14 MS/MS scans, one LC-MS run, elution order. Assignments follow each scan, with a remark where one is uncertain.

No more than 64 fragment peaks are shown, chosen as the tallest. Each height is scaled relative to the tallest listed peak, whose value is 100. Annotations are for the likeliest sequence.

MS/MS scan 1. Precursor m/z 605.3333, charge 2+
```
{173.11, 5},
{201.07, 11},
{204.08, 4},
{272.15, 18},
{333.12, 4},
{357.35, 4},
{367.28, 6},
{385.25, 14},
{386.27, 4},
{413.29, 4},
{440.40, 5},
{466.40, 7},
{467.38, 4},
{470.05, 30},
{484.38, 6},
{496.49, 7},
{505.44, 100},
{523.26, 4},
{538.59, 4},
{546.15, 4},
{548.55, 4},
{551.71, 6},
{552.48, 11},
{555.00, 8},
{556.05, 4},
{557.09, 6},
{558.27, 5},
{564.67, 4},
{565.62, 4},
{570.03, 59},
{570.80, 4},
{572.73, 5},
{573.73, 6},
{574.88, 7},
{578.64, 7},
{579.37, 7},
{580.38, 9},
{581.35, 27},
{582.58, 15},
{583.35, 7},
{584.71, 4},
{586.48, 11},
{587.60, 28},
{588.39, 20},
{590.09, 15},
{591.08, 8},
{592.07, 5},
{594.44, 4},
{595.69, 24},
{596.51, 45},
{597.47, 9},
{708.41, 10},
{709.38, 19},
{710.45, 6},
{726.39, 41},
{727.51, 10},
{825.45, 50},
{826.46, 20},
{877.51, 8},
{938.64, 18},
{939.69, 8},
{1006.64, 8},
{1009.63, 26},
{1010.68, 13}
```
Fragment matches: nothing assigned
Rank 1: no reliable match

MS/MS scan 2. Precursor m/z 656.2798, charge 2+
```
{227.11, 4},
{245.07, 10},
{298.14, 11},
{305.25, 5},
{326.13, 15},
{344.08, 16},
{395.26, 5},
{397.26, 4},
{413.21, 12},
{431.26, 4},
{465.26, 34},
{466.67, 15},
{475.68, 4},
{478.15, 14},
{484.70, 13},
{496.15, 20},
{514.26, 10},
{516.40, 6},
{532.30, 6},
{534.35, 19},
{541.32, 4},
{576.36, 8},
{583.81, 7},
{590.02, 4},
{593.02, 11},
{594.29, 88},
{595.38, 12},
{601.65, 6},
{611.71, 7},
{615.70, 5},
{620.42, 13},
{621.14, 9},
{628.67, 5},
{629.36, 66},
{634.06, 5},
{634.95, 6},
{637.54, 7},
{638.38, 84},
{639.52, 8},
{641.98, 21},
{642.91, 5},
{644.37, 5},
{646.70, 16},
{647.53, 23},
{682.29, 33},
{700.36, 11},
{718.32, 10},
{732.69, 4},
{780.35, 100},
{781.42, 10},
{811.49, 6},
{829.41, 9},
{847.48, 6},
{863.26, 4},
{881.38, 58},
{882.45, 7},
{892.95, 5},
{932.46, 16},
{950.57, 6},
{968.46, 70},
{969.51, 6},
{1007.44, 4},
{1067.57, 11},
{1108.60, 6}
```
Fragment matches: nothing assigned
Rank 1: no confident match

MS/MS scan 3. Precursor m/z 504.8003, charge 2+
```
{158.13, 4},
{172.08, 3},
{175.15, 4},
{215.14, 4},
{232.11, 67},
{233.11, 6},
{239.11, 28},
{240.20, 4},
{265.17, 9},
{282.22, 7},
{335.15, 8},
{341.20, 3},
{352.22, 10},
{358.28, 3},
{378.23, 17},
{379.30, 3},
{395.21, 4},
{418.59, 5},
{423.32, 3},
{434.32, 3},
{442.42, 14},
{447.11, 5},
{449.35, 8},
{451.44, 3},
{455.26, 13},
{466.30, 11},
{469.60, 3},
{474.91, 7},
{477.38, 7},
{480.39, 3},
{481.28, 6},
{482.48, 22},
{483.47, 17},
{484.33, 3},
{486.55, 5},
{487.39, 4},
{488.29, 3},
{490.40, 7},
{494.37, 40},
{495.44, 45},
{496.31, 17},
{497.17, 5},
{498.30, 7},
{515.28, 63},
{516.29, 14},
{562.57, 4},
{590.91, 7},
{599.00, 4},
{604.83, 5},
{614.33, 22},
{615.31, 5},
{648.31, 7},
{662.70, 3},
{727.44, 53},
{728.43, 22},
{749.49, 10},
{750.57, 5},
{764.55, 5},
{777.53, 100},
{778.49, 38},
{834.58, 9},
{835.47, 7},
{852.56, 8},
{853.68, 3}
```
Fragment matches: y1-NH3 = 158.13 | y1 = 175.15 | y2-NH3 = 215.14 | y2 = 232.11 | b2-NH3 = 265.17 | b2 = 282.22 | b3-NH3 = 378.23 | b3-NH3+i = 379.30 | b3 = 395.21 | y8^2 = 442.42 | b4-NH3 = 477.38 | b4 = 494.37 | precursor-H2O^2 = 495.44 | y5-NH3 = 498.30 | y5 = 515.28 | y5+i = 516.29 | y6 = 614.33 | y6+i = 615.31 | y7 = 727.44 | y7+i = 728.43 | a7 = 749.49 | b7 = 777.53 | b7+i = 778.49 | b8 = 834.58
Rank 1: [+26.0157]-VRLVPGEGR (confidence 0.85)
PTMs: an acetaldehyde adduct on the N-terminus; Share of listed intensity explained: 68%; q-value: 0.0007

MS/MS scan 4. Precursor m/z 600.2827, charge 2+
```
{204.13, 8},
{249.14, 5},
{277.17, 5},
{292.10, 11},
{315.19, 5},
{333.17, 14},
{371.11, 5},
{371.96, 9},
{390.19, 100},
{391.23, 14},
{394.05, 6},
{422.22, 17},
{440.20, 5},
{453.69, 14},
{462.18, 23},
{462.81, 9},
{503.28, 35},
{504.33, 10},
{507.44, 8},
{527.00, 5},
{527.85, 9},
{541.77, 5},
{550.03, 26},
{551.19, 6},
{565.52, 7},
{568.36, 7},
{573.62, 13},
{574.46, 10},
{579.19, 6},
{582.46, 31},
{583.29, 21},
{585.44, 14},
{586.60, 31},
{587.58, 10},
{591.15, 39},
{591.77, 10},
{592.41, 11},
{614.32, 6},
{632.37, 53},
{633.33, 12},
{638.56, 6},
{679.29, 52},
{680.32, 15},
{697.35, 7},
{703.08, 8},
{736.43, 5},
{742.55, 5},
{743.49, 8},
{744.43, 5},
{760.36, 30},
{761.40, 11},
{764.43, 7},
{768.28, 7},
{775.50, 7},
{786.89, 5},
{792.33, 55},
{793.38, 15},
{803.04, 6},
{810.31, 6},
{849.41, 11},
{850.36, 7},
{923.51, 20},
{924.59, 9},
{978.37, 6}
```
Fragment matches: a2 = 249.14 | b2 = 277.17 | y2-H2O = 315.19 | y2 = 333.17 | y3 = 390.19 | y3+i = 391.23 | b3-H2O = 422.22 | b3 = 440.20 | y7^2 = 462.18 | y4 = 503.28 | y4+i = 504.33 | b4 = 568.36 | precursor-H2O^2 = 591.15 | y5-H2O = 614.32 | y5 = 632.37 | y5+i = 633.33 | b5-H2O = 679.29 | b5-H2O+i = 680.32 | b5 = 697.35 | y6 = 760.36 | y6+i = 761.40 | b6-H2O = 792.33 | b6 = 810.31 | b7-H2O = 849.41 | y7 = 923.51 | y7+i = 924.59
Rank 1: EFYQEIGE[+57.0215]K (confidence 0.65); or EFYQEIGEK[+57.0215] (confidence 0.10)
Localization is not certain.

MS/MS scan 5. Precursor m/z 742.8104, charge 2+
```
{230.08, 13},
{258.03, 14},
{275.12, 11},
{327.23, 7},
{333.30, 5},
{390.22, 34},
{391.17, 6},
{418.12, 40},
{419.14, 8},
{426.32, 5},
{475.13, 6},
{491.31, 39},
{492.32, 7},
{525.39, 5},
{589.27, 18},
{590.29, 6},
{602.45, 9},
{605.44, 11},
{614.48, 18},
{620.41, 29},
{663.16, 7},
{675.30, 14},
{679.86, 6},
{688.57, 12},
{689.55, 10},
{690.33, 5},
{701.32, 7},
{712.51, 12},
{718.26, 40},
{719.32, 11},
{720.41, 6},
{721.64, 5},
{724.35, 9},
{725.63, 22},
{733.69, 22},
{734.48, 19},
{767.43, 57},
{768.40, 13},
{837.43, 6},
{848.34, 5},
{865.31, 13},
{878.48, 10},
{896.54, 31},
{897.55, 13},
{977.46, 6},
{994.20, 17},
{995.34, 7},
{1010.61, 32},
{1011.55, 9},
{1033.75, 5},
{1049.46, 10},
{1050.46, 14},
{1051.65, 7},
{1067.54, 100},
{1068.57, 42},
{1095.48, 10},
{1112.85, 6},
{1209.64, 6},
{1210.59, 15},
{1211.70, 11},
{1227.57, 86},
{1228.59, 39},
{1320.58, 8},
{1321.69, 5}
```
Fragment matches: a2 = 230.08 | b2 = 258.03 | y3 = 333.30 | y4 = 390.22 | y4+i = 391.17 | b3 = 418.12 | b3+i = 419.14 | b4 = 475.13 | y5 = 491.31 | y5+i = 492.32 | y10-H2O^2 = 525.39 | b5 = 589.27 | b5+i = 590.29 | y11-H2O^2 = 605.44 | y11^2 = 614.48 | y6 = 620.41 | b6-NH3 = 701.32 | b6 = 718.26 | b6+i = 719.32 | precursor-H2O^2 = 733.69 | y7 = 767.43 | y7+i = 768.40 | a7 = 837.43 | b7-NH3 = 848.34 | b7 = 865.31 | y8-H2O = 878.48 | y8 = 896.54 | y8+i = 897.55 | b8-NH3 = 977.46 | y9 = 1010.61 | y9+i = 1011.55 | y10-H2O = 1049.46 | y10-NH3 = 1050.46 | y10-NH3+i = 1051.65 | y10 = 1067.54 | y10+i = 1068.57 | b9 = 1095.48 | y11-H2O = 1209.64 | y11-NH3 = 1210.59 | y11-NH3+i = 1211.70 | y11 = 1227.57 | y11+i = 1228.59 | b12-H2O = 1320.58 | b12-H2O+i = 1321.69
Rank 1: [+26.0157]-C[+57.0215]AC[+57.0215]GNEFETGSVK (confidence 0.90)
PTMs: an acetaldehyde adduct on the N-terminus, carbamidomethylation on C1 and carbamidomethylation on C3; Share of listed intensity explained: 82%; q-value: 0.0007

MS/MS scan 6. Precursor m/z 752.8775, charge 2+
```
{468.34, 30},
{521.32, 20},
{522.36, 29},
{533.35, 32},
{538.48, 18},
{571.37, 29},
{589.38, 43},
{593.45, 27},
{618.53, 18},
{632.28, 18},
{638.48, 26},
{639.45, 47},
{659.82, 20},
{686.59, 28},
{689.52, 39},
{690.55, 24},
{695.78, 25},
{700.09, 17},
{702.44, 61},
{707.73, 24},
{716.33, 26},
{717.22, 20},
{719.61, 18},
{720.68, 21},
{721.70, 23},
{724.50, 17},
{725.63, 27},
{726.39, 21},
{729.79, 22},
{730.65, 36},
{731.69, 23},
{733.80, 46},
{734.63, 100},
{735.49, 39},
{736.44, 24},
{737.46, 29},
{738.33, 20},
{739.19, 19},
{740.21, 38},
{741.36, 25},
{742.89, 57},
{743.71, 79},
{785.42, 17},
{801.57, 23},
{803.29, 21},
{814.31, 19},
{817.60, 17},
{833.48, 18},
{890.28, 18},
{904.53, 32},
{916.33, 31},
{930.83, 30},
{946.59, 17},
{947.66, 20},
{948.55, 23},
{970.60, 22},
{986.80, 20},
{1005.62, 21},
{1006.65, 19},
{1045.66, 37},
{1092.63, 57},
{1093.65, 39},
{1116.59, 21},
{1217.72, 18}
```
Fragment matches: y5-H2O = 571.37 | y5 = 589.38 | y6 = 702.44 | precursor-H2O^2 = 743.71 | b8-H2O = 785.42 | y7 = 801.57 | b8 = 803.29 | b9 = 916.33 | y8 = 930.83 | y9 = 1045.66 | y10 = 1116.59 | y11 = 1217.72
Rank 1: TGQ[+0.9840]TADEVLNTLNK (confidence 0.95)
PTMs: deamidation on Q3; Share of listed intensity explained: 22%; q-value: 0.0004

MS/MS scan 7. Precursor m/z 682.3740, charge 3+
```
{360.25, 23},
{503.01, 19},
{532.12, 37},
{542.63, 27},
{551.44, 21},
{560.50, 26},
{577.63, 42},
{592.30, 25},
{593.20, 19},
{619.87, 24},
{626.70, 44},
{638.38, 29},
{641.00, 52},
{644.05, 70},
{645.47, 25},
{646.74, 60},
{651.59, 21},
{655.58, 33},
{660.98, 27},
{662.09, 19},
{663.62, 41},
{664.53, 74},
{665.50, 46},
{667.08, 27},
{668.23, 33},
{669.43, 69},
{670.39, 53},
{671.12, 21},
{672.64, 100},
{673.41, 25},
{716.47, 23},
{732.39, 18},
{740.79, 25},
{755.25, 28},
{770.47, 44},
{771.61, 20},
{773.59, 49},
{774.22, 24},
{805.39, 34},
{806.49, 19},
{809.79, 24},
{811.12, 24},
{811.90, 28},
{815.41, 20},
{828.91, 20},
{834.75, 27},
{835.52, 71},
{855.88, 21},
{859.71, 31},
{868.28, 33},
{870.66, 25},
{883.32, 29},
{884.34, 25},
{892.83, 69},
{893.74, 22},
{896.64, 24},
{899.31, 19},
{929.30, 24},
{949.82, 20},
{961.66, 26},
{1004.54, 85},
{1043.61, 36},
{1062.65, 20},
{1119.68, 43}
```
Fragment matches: y4 or y10^2 = 532.12 | y18^3 = 644.05 | y5 = 645.47 | y6 = 716.47 | b8 = 870.66 | y9 = 961.66 | y10 = 1062.65
Rank 1: DTRVIVQ[+0.9840]GITGSTALFHTK (confidence 0.45)

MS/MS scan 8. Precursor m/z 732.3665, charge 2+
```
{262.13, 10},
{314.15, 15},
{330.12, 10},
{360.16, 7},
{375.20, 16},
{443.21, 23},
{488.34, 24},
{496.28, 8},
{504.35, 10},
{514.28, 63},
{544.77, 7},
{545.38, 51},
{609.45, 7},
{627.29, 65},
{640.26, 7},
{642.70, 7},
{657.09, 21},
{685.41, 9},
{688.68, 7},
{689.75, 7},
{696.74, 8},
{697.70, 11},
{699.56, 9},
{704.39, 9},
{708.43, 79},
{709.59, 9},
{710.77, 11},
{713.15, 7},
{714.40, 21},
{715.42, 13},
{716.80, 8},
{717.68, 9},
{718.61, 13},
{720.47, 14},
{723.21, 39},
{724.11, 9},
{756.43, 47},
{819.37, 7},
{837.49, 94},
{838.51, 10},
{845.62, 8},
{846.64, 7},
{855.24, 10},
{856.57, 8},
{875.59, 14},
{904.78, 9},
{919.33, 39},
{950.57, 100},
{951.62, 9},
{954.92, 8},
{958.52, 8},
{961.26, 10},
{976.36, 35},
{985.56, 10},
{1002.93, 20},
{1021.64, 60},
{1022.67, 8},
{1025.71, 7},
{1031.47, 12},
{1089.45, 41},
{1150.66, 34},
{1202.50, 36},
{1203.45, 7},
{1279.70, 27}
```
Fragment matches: y2 = 262.13 | b3 = 314.15 | y3 = 375.20 | b4 = 443.21 | y4 = 488.34 | b5-H2O = 496.28 | b5 = 514.28 | y5 = 545.38 | b6-H2O = 609.45 | b6 = 627.29 | y11^2 = 640.26 | y6 = 708.43 | y6+i = 709.59 | precursor-H2O^2 = 723.21 | b7 = 756.43 | y7-H2O = 819.37 | y7 = 837.49 | y7+i = 838.51 | b8 = 919.33 | y8 = 950.57 | y8+i = 951.62 | b9-H2O = 958.52 | b9 = 976.36 | y9 = 1021.64 | y9+i = 1022.67 | b10 = 1089.45 | y10 = 1150.66 | b11 = 1202.50 | b11+i = 1203.45 | y11 = 1279.70
Rank 1: [+26.0157]-SAEEALEYGLIDK (confidence 0.90)
PTMs: an acetaldehyde adduct on the N-terminus; Share of listed intensity explained: 74%; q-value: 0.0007

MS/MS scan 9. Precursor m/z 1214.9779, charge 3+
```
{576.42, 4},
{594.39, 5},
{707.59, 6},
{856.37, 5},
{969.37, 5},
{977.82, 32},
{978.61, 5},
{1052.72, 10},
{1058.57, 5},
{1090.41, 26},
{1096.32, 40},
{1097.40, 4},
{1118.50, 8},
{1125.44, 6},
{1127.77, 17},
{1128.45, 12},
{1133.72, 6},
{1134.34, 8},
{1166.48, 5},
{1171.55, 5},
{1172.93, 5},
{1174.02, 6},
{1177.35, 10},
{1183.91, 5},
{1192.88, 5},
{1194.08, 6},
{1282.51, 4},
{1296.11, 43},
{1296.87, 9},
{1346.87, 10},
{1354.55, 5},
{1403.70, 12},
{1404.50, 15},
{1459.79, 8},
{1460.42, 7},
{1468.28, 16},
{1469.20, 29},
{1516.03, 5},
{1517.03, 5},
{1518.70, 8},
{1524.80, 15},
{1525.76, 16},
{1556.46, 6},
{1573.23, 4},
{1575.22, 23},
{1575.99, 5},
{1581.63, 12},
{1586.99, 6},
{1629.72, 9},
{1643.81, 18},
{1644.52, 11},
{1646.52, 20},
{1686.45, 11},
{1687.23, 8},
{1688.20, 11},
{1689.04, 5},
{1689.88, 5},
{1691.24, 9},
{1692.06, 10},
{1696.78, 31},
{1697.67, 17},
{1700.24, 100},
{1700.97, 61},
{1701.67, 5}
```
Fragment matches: b5-H2O = 576.42 | b5 = 594.39 | b6 = 707.59 | y18^2 = 977.82 | b9 = 1052.72 | b30^3 = 1096.32 | y32^3 = 1177.35 | y24^2 = 1296.11 | y26^2 = 1403.70 | b26^2 = 1460.42 | y27^2 = 1468.28 | y28^2 = 1524.80 | y29^2 = 1581.63 | b29^2 = 1586.99 | b30^2 = 1643.81 | b31-H2O^2 or b31-NH3^2 = 1691.24 | y31^2 = 1696.78 | b31^2 = 1700.24
Rank 1: IHTELIETDSTGLYDALREQVSRFSGGPVIIPK via the M+1 peak (confidence 0.85)
PTMs: none; Share of listed intensity explained: 45%

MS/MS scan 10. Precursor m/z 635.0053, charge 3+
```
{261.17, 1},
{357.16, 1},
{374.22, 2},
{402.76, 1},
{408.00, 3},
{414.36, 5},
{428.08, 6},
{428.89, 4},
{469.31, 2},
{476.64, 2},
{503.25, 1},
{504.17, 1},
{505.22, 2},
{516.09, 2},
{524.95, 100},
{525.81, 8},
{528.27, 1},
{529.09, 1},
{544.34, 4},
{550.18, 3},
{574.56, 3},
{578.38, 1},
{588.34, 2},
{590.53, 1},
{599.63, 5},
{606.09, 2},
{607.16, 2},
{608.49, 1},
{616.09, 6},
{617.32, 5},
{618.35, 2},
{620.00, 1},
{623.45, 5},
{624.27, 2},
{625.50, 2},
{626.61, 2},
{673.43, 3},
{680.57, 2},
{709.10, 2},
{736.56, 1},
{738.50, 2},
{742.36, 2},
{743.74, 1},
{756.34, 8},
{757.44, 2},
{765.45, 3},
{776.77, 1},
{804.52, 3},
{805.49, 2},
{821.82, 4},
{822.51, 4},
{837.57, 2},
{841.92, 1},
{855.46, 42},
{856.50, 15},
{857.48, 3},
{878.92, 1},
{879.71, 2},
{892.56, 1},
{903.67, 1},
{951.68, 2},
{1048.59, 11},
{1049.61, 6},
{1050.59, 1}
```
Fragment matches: y9^2 = 524.95 | y5 = 544.34 | y10^2 = 574.56 | y6 = 673.43 | b12^2 = 709.10 | b13^2 = 765.45 | y7 = 804.52 | y7+i = 805.49 | b7 = 855.46 | b7+i = 856.50 | y9 = 1048.59 | y9+i = 1049.61
Rank 1: ELRDQ[+0.9840]LVPFMEGLLNK (confidence 0.85)
PTMs: deamidation on Q5; Share of listed intensity explained: 61%; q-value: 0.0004

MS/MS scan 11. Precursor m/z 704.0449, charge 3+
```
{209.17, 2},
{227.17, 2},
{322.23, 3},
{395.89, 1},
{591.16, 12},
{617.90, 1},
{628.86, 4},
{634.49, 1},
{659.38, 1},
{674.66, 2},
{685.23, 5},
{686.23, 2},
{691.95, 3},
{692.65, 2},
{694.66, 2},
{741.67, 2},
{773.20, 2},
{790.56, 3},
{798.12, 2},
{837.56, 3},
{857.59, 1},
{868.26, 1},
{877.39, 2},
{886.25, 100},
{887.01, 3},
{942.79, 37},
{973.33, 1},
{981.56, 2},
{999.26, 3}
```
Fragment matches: b2-H2O = 209.17 | b2 = 227.17 | b3-H2O = 322.23 | y16^3 = 591.16 | y17^3 = 628.86 | y7 = 790.56 | y15^2 = 837.56 | y16^2 = 886.25 | y17^2 = 942.79
Rank 1: [+26.0157]-ISLPENLVAELDGVAMREK (confidence 0.35)

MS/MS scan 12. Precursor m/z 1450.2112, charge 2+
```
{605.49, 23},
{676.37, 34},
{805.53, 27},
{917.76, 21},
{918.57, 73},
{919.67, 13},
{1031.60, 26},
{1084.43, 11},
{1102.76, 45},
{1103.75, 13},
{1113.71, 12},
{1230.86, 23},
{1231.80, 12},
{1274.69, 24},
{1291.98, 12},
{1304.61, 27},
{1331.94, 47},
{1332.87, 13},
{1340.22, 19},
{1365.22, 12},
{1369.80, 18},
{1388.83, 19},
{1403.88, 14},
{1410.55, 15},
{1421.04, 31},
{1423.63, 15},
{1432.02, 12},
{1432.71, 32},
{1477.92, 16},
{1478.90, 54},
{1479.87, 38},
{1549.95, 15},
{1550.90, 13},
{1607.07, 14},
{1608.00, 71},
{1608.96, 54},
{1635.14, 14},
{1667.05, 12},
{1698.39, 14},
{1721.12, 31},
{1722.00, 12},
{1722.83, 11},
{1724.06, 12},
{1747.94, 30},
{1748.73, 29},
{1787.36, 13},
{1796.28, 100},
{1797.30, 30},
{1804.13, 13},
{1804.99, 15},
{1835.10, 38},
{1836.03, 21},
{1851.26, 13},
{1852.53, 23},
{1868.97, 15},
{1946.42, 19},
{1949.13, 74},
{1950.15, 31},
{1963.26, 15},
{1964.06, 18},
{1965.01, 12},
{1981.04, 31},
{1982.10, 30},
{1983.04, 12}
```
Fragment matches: y5 = 605.49 | y6 = 676.37 | y7 = 805.53 | y8 = 918.57 | y8+i = 919.67 | y9 = 1031.60 | y10 = 1102.76 | y10+i = 1103.75 | y11 = 1230.86 | y11+i = 1231.80 | b12-NH3 = 1274.69 | b12 = 1291.98 | y23^2 = 1304.61 | y12 = 1331.94 | y12+i = 1332.87 | b13-NH3 = 1403.88 | b13 = 1421.04 | y13 = 1478.90 | y13+i = 1479.87 | b14-H2O = 1549.95 | y14 = 1608.00 | y14+i = 1608.96 | y15 = 1721.12 | y15+i = 1722.00 | y16 = 1835.10 | y16+i = 1836.03 | y17 = 1949.13 | y17+i = 1950.15 | b18-H2O = 1963.26 | b18-H2O+i = 1964.06 | b18 = 1981.04 | b18+i = 1982.10
Rank 1: GYAVGQFNLNNLEFTQAILQ[+0.9840]AAEEEK via the M+1 peak (confidence 0.55); or GYAVGQFNLNNLEFTQ[+0.9840]AILQ[+0.9840]AAEEEK (confidence 0.20)
A deamidated peptide is hard to tell from a heavier isotope of the unmodified one.

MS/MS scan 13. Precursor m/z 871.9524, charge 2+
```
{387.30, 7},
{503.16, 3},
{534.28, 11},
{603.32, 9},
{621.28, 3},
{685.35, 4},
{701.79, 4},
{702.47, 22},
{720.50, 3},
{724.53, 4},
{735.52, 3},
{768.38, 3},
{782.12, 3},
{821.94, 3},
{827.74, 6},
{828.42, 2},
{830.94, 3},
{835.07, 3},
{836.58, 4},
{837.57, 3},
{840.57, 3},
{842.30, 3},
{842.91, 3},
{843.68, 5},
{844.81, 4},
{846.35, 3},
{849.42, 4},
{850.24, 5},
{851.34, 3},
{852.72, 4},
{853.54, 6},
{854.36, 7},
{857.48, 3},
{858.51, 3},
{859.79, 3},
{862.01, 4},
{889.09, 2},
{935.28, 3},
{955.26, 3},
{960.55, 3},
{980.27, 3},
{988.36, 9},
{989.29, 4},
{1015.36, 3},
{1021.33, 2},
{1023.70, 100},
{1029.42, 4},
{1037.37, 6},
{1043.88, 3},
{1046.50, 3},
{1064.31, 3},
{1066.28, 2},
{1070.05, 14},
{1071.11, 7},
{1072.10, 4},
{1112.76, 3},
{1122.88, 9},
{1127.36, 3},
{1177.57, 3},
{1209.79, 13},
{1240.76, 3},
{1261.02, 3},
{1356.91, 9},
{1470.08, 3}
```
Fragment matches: b3 = 387.30 | b4 = 534.28 | b5-H2O = 603.32 | b6-H2O = 702.47 | b6 = 720.50 | y12^2 = 735.52 | y8 = 1023.70 | y9 = 1122.88 | y10 = 1209.79 | b10 = 1240.76 | y11 = 1356.91
Rank 1: SE[+57.0215]LFSVPYFIENLK (confidence 0.45); or [+57.0215]-SELFSVPYFIENLK (confidence 0.25)
Localization is not certain.

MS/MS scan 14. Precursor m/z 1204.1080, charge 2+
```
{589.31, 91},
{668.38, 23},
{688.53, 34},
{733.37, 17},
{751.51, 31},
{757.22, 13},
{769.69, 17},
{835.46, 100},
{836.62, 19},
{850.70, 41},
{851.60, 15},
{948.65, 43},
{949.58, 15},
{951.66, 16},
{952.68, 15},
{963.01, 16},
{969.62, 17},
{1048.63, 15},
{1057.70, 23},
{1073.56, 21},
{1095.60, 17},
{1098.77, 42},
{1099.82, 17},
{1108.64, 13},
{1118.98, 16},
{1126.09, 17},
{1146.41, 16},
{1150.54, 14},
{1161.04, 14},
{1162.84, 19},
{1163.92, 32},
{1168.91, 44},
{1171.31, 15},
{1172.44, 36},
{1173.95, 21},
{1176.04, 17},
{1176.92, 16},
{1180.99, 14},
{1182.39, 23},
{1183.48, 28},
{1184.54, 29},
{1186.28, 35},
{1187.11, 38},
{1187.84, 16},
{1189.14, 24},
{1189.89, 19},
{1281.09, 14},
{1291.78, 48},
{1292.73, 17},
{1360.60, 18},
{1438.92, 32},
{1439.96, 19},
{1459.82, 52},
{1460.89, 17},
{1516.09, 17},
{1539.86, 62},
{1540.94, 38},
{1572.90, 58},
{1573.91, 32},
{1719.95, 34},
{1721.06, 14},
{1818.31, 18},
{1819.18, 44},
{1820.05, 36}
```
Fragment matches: y6 = 589.31 | b7 = 668.38 | y7 = 688.53 | b8-H2O = 751.51 | y8 = 835.46 | y8+i = 836.62 | y9 = 948.65 | y9+i = 949.58 | b10-H2O = 951.66 | b10 = 969.62 | y11 = 1162.84 | y12 = 1291.78 | y12+i = 1292.73 | b13 = 1360.60 | y13 = 1438.92 | y13+i = 1439.96 | b14 = 1459.82 | b14+i = 1460.89 | y14 = 1539.86 | y14+i = 1540.94 | b15 = 1572.90 | b15+i = 1573.91 | b16 = 1719.95 | b16+i = 1721.06 | b17 = 1819.18 | b17+i = 1820.05
Rank 1: [+26.0157]-LAAEAGETVTFEDVLFVGGDNVK (confidence 0.85)
PTMs: an acetaldehyde adduct on the N-terminus; Share of listed intensity explained: 53%; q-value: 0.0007

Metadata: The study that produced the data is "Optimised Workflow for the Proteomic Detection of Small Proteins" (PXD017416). Taxon: Bacillus subtilis subsp. subtilis str. 168. Sample conditions: strain: 168 trp+; material: cells (intracellular proteins); extract: Lys-C digest; method: LTQ Orbitrap Elite, CID. Fragmented using CID. The fragment scans are low resolution (about ±0.5 m/z).